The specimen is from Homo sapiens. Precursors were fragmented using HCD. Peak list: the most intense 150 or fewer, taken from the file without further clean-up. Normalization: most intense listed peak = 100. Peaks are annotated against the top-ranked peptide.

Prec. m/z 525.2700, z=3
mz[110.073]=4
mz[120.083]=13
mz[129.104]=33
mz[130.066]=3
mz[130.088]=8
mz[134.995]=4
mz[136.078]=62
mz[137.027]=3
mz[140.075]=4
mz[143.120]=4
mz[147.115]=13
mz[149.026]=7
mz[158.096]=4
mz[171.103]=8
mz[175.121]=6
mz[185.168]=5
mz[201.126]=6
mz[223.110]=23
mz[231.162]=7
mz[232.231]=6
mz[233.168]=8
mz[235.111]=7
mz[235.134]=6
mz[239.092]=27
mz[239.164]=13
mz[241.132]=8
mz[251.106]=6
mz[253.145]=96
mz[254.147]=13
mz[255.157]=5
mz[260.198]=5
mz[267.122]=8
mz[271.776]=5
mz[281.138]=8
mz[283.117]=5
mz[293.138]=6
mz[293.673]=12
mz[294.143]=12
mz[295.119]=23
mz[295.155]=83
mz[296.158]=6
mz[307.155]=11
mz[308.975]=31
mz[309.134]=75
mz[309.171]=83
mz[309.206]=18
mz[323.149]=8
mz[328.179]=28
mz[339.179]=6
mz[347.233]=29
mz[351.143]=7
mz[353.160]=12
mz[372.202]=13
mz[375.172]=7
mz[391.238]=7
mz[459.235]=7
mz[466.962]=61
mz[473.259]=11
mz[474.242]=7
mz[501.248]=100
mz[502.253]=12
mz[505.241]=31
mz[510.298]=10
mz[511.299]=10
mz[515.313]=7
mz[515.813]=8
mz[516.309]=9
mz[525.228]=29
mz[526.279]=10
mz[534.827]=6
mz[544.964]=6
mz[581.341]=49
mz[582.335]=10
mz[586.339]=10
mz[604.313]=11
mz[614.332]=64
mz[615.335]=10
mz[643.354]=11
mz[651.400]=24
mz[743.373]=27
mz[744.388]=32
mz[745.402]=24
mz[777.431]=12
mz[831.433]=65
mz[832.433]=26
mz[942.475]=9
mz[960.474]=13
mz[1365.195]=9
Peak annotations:
* 147.115 = y(1)
* 260.198 = y(2)
* 347.233 = y(3)
* 510.298 = y(4)
* 581.341 = y(5)
* 744.388 = y(6)
* 831.433 = y(7)
* 960.474 = y(8)
* 372.202 = b(3)
* 501.248 = b(4)
* 614.332 = b(5)
* 743.373 = b(6)
* 129.104 = y(1)-H2O
* 130.088 = y(1)-NH3
* 942.475 = y(8)-H2O
* 241.132 = b(2)-NH3
* 586.339 = a(5)
* 136.078 = Imm-Y
* 502.253 = b(4)+i
* 615.335 = b(5)+i
* 832.433 = y(7)+i
Proposed sequence: TRNELESYAYSLK (99%)
Monoisotopic mass: 1572.7784 Da
Mass error: +6.2 ppm
Explained intensity: 36%
Protein: Endoplasmic reticulum chaperone BiP (HSPA5, P11021)
Protein's organism: Homo sapiens